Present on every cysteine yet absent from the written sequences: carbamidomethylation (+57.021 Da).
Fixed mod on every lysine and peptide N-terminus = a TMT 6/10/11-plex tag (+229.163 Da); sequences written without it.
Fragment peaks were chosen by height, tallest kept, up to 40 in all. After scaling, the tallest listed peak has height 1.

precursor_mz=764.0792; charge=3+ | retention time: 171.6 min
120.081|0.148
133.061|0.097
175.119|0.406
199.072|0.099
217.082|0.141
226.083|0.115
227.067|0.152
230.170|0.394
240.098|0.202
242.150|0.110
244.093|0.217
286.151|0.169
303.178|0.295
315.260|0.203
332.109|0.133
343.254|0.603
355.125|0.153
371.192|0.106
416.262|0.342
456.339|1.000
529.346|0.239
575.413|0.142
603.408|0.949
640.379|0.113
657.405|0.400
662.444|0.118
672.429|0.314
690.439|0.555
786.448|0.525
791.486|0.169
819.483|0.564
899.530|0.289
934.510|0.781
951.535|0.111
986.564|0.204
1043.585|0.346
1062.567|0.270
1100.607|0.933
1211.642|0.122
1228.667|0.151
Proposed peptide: LLFSEDQQGGSLEQLLQR (confident)
Modified residues: only the fixed ones; Chemical formula: C97[13C]4H165N26[15N]O33; Precursor mass error: -0.4 ppm; Explained intensity: 93%; Backbone bonds with an ion: 17 of 17; Stretches of unproven order: none
Peak annotations: b2 (456.339), b3 (603.408), y10 (1100.607), b6 (934.510), b1 (343.254), b5 (819.483), b4 (690.439), y6 (786.448), y1 (175.119), y5 (657.405), tag ion (230.170), y9 (1043.585), y3 (416.262), b4-H2O (672.429), y2 (303.178), y7 (899.530), b7 (1062.567), y4 (529.346), internal DQ (244.093), y8 (986.564), a1 (315.260), a5 (791.486), y2-NH3 (286.151), y11 (1228.667), immonium F (120.081), a3 (575.413), internal SE (217.082), internal SED (332.109), y11-NH3 (1211.642), a4 (662.444), y5-NH3 (640.379), internal QL (242.150), internal LEQ (371.192), internal SE-H2O (199.072)

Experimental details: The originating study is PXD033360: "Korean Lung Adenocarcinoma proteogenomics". This sample is of Homo sapiens origin. The sample: material: lung tissue; clinical group: never-smoker lung adenocarcinoma without EGFR or ALK alteration; extract: tryptic peptides, high-pH reversed-phase fraction, global proteome; fraction: 4. Digestion enzyme: trypsin. Fragmentation was carried out by HCD, with Q Exactive as the instrument.